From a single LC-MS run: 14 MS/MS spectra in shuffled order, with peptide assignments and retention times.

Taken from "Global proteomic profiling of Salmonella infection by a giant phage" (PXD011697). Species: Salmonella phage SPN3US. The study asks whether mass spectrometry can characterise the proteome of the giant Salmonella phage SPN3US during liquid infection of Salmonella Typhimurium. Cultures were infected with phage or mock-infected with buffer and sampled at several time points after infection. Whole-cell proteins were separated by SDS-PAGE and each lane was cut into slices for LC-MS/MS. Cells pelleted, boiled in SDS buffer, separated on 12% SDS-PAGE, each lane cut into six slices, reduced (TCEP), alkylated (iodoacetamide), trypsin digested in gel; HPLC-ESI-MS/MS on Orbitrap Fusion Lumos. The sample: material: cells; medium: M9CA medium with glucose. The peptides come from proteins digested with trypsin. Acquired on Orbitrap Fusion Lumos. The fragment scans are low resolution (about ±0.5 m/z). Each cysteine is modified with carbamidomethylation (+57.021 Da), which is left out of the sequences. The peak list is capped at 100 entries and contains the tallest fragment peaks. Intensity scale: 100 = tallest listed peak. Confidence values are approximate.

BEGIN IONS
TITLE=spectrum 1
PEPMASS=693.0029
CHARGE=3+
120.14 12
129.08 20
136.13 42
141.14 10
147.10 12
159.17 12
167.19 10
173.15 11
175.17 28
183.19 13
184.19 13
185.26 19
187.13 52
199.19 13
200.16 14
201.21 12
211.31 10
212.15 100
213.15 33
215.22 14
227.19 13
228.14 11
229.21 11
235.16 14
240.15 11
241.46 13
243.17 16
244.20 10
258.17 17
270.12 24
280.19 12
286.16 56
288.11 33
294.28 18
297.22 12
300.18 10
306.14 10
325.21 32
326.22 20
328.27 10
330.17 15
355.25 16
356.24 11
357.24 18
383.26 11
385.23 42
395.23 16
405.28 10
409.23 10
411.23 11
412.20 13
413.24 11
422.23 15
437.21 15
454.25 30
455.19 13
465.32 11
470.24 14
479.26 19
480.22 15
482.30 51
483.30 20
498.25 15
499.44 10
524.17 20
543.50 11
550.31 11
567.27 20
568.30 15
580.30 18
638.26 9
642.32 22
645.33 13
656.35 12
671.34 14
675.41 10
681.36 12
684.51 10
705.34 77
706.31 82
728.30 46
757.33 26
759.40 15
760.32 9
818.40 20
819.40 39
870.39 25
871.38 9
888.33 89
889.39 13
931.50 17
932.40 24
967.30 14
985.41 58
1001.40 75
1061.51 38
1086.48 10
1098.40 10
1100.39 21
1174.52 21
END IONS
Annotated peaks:
imm(Y)	136.13
y1	175.17
b3	243.17
a4	286.16
y2	288.11
y3	385.23
y4-NH3	465.32
y4	482.30
y4 isotope	483.30
b7-H2O	638.26
y5	645.33
b7	656.35
y6	759.40
y6 isotope	760.32
b8	819.40
y7-H2O	870.39
y7	888.33
y7 isotope	889.39
b9	932.40
b10	1061.51
Putative IDs:
1) QGGANIDYLEQENYPPLR: almost certain
Recorded at 67.1 min

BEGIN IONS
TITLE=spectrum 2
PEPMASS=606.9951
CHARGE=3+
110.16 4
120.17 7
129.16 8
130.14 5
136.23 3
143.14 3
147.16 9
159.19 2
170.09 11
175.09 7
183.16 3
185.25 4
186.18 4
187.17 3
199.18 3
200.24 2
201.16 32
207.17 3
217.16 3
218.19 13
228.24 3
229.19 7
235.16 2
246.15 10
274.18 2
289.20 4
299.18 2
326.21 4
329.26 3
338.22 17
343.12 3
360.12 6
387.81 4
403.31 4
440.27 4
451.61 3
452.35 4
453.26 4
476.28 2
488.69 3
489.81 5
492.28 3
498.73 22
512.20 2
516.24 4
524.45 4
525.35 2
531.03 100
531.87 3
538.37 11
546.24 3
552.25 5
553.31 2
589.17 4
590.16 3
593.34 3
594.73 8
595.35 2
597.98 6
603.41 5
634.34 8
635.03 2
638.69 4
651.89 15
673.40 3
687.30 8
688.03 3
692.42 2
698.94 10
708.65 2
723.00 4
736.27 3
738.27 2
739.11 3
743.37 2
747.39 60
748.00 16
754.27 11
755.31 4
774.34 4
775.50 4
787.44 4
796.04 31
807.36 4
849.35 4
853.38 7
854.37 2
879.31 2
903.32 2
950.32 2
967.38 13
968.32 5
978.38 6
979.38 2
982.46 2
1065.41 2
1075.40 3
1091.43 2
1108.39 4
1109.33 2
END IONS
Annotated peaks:
y1	147.16
a2	201.16
y2	218.19
b2	229.19
y3	289.20
b3	326.21
y4	403.31
y15+++	498.73
y16+++	531.03
b5	552.25
b5 isotope	553.31
y14++	698.94
y15++	747.39
y16++	796.04
Putative IDs:
1) DLPPEERPAAGAVINAAK: almost certain
Recorded at 53.3 min

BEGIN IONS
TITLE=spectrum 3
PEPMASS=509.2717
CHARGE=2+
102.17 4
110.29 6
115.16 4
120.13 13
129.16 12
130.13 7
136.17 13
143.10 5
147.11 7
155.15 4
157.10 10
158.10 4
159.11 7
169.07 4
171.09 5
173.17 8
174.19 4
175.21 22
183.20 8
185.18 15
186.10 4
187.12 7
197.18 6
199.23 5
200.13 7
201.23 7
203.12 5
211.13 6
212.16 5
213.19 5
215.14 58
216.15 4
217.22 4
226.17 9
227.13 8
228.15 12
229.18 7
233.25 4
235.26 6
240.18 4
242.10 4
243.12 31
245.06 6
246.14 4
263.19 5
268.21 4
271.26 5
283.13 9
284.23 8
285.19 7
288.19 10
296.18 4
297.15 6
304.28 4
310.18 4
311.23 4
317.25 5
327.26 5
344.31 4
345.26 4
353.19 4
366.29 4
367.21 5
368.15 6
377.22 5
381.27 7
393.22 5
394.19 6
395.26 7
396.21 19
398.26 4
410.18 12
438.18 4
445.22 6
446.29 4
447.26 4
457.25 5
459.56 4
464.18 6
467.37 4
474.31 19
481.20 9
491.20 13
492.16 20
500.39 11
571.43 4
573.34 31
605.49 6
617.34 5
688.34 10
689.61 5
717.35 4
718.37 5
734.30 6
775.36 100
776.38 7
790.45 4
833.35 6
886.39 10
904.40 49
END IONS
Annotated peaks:
y1-H2O	157.10
imm(W)	159.11
y1	175.21
a2	215.14
b2	243.12
y2	288.19
b4	445.22
y3-NH3	457.25
y3	474.31
parent-H2O++	500.39
y4	573.34
y5	688.34
y6	775.36
y6 isotope	776.38
y7-H2O	886.39
y7	904.40
Putative IDs:
1) IESDVWLR: almost certain
Recorded at 54.6 min

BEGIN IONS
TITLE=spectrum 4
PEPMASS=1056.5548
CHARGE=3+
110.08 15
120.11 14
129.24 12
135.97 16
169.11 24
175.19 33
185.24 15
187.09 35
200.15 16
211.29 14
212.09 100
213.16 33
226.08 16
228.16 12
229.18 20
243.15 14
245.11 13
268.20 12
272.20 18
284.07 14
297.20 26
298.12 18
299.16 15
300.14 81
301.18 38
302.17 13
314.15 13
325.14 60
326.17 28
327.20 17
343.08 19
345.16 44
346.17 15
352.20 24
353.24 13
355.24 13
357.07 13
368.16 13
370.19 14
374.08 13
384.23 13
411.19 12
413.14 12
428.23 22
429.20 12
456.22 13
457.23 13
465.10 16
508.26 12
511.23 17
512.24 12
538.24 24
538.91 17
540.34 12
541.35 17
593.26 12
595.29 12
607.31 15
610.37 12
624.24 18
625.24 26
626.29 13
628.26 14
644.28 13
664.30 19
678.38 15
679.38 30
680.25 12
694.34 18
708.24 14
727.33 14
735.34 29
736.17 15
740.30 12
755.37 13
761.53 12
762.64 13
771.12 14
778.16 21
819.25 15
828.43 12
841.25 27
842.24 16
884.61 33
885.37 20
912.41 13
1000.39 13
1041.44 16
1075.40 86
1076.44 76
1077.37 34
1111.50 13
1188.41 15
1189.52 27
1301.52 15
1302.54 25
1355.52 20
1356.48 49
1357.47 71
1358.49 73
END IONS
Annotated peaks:
imm(H)	110.08
imm(F)	120.11
imm(Y)	135.97
y1	175.19
a2	187.09
b5++	297.20
y3	345.16
b3	352.20
b4 or b8++	465.10
b5	593.26
y5	607.31
y6	664.30
b6	708.24
b14++	735.34
b15++	771.12
y7	778.16
b17++	884.61
b9	1041.44
y10	1075.40
b10-NH3 or y22-H2O++	1111.50
y11	1188.41
y12	1301.52
Putative IDs:
1) TLHLQDYGLSVGNAANLVILPAENGFDAVR: almost certain
Recorded at 102.0 min

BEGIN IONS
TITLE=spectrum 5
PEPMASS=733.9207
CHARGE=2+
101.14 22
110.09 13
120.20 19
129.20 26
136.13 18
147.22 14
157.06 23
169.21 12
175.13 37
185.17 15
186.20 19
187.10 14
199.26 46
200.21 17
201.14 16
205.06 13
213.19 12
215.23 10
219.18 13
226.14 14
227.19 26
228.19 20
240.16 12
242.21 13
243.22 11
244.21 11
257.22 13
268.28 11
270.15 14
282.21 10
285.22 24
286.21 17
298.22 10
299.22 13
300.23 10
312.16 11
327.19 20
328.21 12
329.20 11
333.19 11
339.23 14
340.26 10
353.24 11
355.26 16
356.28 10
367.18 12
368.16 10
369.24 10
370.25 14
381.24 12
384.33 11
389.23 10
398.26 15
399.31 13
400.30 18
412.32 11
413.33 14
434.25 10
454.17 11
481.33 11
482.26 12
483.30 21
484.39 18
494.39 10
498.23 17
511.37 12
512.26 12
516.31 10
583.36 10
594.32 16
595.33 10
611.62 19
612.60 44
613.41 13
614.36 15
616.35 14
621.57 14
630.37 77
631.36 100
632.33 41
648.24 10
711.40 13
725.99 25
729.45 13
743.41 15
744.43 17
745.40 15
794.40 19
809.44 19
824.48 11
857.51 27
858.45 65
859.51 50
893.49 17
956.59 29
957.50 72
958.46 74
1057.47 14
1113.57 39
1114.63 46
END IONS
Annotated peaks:
y1	175.13
a2	199.26
b2	227.19
a3	327.19
b3	355.26
a4	384.33
b4	412.32
b5-NH3	494.39
b5	511.37
y4-NH3	516.31
y5	630.37
y6	743.41
y7	857.51
y8	956.59
Putative IDs:
1) LLQGVVNIPTQER: almost certain
Recorded at 67.0 min

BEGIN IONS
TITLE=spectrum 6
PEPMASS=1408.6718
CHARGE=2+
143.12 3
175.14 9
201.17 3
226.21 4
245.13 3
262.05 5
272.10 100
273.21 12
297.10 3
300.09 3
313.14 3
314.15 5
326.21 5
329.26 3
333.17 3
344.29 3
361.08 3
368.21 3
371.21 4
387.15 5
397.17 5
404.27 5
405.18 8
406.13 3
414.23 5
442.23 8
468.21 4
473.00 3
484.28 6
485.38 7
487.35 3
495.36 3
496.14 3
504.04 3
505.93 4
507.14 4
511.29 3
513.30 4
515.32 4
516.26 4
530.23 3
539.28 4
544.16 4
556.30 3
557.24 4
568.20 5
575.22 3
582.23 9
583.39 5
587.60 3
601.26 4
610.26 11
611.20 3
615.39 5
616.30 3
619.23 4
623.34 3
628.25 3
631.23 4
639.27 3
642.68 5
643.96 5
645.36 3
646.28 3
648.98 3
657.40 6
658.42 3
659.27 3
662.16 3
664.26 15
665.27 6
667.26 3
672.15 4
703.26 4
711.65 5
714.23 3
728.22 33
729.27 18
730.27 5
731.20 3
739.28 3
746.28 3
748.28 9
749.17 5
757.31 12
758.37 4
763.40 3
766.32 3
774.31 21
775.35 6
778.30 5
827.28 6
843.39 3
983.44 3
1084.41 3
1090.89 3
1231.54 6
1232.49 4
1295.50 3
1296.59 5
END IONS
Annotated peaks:
y1	175.14
y2	272.10
b4	371.21
y3	387.15
a5	414.23
b5	442.23
y4	484.28
b6	513.30
b7-NH3	610.26
b7-NH3 isotope	611.20
y5	631.23
y6	728.22
y6 isotope	729.27
a8	746.28
b8-NH3	757.31
b8-NH3 isotope	758.37
b8	774.31
b8 isotope	775.35
y7	827.28
a9	843.39
y9	983.44
y10	1084.41
y12	1295.50
Putative IDs:
1) AGIEAANFPFCTIEPNTGVVPM[Oxidation]PDPR: almost certain
Recorded at 84.5 min

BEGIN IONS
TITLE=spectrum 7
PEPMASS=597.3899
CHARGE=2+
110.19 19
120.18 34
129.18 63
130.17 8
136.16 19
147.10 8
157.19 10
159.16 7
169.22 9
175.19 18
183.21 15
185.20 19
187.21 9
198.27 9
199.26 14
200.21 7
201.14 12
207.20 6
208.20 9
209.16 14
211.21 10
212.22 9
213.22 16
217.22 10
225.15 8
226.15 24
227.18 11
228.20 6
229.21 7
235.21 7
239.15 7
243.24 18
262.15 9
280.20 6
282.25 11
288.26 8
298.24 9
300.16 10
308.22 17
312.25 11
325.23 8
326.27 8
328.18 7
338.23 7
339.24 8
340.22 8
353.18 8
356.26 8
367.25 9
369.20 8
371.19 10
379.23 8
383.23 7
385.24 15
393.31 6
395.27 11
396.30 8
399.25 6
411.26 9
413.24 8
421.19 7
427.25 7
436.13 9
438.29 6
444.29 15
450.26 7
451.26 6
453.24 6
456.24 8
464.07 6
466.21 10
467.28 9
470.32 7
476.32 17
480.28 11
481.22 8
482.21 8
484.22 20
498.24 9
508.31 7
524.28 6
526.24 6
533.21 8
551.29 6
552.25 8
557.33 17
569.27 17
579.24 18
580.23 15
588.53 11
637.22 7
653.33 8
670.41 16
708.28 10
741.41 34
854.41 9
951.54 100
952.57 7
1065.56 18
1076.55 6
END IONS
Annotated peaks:
y1	175.19
b2-H2O	225.15
b2-NH3	226.15
b2	243.24
y2	288.26
a3	312.25
y3-H2O	369.20
y7++	371.19
y4-NH3	427.25
b4-NH3	436.13
y4	444.29
b4	453.24
y9++	476.32
b5	524.28
y5	557.33
parent-H2O++	588.53
b6	637.22
y6-NH3	653.33
y6	670.41
y7	741.41
y8	854.41
y9	951.54
y9 isotope	952.57
y10	1065.56
Putative IDs:
1) KNPLAILGVLR: almost certain
Recorded at 78.5 min

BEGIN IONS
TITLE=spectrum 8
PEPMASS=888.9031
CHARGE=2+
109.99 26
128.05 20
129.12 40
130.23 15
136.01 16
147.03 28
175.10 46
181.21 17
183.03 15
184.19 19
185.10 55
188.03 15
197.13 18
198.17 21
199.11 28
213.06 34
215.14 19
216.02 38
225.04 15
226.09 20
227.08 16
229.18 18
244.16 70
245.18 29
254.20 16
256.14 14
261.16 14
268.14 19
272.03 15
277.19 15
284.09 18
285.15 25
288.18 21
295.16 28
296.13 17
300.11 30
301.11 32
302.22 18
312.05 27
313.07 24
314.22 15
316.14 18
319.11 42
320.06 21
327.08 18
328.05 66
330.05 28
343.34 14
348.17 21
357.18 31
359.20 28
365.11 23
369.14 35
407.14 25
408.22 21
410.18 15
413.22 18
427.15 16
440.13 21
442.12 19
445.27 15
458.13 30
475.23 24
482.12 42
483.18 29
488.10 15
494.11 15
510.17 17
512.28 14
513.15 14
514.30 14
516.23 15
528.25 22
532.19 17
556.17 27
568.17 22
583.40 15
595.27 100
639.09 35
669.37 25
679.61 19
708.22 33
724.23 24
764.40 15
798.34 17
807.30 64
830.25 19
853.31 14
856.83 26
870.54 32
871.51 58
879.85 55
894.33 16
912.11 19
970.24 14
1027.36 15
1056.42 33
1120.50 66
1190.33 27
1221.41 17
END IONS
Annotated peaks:
y1-H2O	129.12
y1	147.03
a2	188.03
b2-H2O	198.17
b2-NH3	199.11
b2	216.02
b3-H2O	312.05
b3	330.05
y3	365.11
b4-NH3	410.18
b4	427.15
y4	494.11
y9++	512.28
y5	595.27
b6-H2O	639.09
y6	708.22
y7	807.30
parent-H2O++	879.85
y8	894.33
b9	970.24
y10	1120.50
Putative IDs:
1) QSNPDDPESVLTEM[Oxidation]AK: almost certain
Recorded at 51.3 min

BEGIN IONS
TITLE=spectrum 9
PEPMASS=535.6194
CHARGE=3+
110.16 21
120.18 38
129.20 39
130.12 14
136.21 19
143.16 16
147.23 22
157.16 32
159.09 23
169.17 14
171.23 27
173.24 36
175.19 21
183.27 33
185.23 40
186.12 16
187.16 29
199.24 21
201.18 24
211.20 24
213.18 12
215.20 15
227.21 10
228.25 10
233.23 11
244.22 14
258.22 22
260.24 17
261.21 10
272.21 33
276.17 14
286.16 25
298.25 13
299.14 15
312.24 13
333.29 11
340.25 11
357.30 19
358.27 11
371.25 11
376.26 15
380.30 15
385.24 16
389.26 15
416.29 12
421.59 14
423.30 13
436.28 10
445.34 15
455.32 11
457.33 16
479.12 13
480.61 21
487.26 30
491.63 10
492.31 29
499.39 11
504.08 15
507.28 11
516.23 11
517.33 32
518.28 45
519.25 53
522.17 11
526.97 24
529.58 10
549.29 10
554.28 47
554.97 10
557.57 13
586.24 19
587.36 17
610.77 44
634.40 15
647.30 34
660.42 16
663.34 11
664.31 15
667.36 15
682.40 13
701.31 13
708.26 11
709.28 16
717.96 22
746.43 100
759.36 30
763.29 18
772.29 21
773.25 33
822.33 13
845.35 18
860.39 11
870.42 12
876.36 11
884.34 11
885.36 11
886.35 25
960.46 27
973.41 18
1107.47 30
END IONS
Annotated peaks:
imm(F)	120.18
a2	143.16
y1-H2O	157.16
b2	171.23
y1	175.19
b3	286.16
b4	385.24
y7++	423.30
y4	519.25
y9++	554.28
y10++	610.77
y5	647.30
y11++	660.42
y12++	717.96
y6	746.43
y8	960.46
Putative IDs:
1) IGDVIFDVVKPCSR: almost certain
Recorded at 68.3 min

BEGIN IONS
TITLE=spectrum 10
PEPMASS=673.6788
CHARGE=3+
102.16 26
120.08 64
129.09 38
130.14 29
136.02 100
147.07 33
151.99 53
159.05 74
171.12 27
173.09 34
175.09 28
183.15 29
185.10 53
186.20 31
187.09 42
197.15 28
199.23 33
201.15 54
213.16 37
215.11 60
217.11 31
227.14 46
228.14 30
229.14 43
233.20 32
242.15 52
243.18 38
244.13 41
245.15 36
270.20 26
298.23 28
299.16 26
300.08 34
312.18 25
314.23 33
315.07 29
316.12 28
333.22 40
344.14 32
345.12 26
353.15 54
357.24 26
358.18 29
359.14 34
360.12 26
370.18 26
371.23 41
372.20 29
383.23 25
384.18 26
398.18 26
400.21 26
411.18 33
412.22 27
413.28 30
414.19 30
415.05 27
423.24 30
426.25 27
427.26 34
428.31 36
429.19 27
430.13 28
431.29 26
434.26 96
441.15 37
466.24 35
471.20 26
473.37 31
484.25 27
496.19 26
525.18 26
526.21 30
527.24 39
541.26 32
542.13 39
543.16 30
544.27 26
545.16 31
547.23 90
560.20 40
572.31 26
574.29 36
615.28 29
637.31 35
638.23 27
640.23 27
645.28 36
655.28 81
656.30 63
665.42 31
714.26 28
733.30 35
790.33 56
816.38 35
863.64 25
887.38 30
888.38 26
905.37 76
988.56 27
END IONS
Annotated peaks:
a1	102.16
imm(W)	159.05
y1	175.09
a2 or y2-NH3	215.11
y3	333.22
b3	371.23
y4	434.26
b4	484.25
y5	547.23
b5 or b11++	615.28
b6	714.26
y6	733.30
y7	790.33
y8	905.37
Putative IDs:
1) ELQLMVEASLDGWLTTGR: almost certain
Recorded at 147.2 min

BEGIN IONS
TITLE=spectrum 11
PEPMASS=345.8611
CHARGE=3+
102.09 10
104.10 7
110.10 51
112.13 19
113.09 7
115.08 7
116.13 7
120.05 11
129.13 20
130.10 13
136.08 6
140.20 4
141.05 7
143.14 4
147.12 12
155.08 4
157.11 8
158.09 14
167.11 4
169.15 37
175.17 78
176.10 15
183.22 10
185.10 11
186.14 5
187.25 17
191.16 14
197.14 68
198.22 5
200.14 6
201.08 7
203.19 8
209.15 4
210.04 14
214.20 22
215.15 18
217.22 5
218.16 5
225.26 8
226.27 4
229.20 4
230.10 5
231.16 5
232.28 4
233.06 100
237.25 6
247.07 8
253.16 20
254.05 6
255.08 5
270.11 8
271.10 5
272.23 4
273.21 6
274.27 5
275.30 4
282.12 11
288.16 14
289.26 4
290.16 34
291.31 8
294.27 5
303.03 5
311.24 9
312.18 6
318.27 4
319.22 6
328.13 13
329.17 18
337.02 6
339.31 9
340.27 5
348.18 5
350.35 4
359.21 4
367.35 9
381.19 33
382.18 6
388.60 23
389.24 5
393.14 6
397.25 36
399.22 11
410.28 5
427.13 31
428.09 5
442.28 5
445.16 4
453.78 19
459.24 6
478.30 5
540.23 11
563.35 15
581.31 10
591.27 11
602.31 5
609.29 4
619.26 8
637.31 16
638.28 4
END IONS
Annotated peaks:
a1	102.09
imm(H)	110.10
y1-H2O	157.11
y1-NH3	158.09
y1	175.17
y2	290.16
b3-H2O	381.19
y6++	397.25
b3	399.22
y3	427.13
y3 isotope	428.09
y7++	453.78
y4	540.23
b5	609.29
y5	637.31
y5 isotope	638.28
Putative IDs:
1) [Acetyl]-SIRPLHDR: almost certain
Recorded at 32.7 min

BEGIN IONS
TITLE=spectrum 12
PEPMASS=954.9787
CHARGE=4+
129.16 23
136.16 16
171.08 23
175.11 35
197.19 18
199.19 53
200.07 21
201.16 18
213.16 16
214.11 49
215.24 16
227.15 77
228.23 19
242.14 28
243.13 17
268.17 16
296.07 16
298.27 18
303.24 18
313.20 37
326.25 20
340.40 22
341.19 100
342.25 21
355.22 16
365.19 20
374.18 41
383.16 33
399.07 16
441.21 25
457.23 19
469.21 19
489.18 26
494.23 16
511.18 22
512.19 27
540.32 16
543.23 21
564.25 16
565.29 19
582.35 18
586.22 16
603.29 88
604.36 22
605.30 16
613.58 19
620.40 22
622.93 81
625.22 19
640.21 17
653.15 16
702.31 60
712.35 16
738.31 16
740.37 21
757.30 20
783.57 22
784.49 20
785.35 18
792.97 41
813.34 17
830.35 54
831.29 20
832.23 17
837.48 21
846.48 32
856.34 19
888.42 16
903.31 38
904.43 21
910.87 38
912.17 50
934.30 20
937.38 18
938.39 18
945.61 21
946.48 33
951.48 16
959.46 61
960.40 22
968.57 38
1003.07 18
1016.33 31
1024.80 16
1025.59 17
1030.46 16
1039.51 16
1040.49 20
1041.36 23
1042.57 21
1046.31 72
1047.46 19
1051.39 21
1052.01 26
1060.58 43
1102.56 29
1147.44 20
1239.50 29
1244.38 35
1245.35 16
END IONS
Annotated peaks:
y1	175.11
a2	214.11
b2	242.14
y2	303.24
y3	374.18
b4-NH3	383.16
y4	489.18
b5-NH3	511.18
y5-NH3	586.22
y5	603.29
y5 isotope	604.36
y11++	622.93
b6-NH3	625.22
y6	702.31
b7	757.30
y14++	792.97
y7-NH3	813.34
y7	830.35
y7 isotope	831.29
b17++	912.17
y8	959.46
y8 isotope	960.40
b18++	968.57
b10	1016.33
y9	1046.31
y9 isotope	1047.46
b20++	1060.58
y10	1147.44
y11	1244.38
y11 isotope	1245.35
Putative IDs:
1) QIGTQNDASTELNLSHILIALPENPTSEQVNDAQR: almost certain
Recorded at 92.7 min

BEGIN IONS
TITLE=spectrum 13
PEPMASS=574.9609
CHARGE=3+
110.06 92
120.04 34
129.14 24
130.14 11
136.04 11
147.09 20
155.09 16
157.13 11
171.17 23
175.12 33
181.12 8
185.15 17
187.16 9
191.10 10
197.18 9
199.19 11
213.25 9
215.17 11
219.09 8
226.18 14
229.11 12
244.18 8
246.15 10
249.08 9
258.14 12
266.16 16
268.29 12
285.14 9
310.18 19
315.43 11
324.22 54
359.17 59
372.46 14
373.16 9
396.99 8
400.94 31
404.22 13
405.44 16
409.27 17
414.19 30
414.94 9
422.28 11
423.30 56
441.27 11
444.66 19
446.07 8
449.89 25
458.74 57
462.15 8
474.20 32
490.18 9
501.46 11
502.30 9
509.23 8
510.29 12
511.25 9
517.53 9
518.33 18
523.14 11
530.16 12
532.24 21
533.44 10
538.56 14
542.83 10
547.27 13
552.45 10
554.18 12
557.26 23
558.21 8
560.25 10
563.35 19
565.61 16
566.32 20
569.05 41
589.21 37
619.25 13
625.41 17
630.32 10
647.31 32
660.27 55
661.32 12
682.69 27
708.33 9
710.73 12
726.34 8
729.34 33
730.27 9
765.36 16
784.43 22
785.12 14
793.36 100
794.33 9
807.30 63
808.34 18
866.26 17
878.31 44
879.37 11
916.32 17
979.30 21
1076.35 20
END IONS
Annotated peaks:
imm(H)	110.06
imm(F)	120.04
y1	175.12
y2-NH3	229.11
y2	246.15
b2-NH3	249.08
b5++	324.22
y3	359.17
y7++ or b3-H2O	404.22
b7++	423.30
b8++	458.74
y4	474.20
y9++	490.18
b9++	532.24
parent-H2O+++	569.05
y5	589.21
a5	619.25
b11++	625.41
b5	647.31
y6	660.27
y6 isotope	661.32
b12++	682.69
b6-H2O	726.34
y13++	729.34
y14++	793.36
y7	807.30
y7 isotope	808.34
y8	878.31
y8 isotope	879.37
b8	916.32
Putative IDs:
1) HQRPQPTAFADDLAR: almost certain
Recorded at 46.3 min

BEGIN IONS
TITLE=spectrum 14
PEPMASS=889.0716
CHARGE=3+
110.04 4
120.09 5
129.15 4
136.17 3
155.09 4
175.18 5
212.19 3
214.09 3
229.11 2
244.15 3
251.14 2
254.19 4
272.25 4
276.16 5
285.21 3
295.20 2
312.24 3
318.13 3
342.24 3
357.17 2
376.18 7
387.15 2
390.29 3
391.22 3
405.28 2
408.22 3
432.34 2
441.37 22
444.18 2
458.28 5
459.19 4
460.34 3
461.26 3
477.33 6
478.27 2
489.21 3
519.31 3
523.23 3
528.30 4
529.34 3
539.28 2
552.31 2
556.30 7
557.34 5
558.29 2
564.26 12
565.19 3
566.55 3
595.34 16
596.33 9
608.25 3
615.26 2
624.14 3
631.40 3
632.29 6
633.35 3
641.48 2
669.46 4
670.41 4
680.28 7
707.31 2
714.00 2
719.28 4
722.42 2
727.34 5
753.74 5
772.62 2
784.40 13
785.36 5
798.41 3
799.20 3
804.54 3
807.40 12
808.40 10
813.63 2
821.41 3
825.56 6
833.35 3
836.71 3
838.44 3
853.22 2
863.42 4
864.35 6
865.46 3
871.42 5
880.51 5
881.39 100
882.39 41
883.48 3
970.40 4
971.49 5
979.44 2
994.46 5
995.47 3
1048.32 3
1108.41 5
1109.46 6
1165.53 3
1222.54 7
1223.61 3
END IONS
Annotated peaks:
y1	175.18
b2	276.16
y3	390.29
b3	391.22
y8++	441.37
y5	564.26
y5 isotope	565.19
b5-NH3	615.26
b5	632.29
b5 isotope	633.35
b6	719.28
y6	727.34
y7	784.40
y7 isotope	785.36
b7	833.35
y8-H2O	863.42
y8	881.39
y8 isotope	882.39
y9	994.46
y9 isotope	995.47
y11	1165.53
y12	1222.54
y12 isotope	1223.61
Putative IDs:
1) M[Oxidation]KDQLSNSQTFM[Oxidation]GGNIPGYSSTNR: almost certain
Recorded at 57.8 min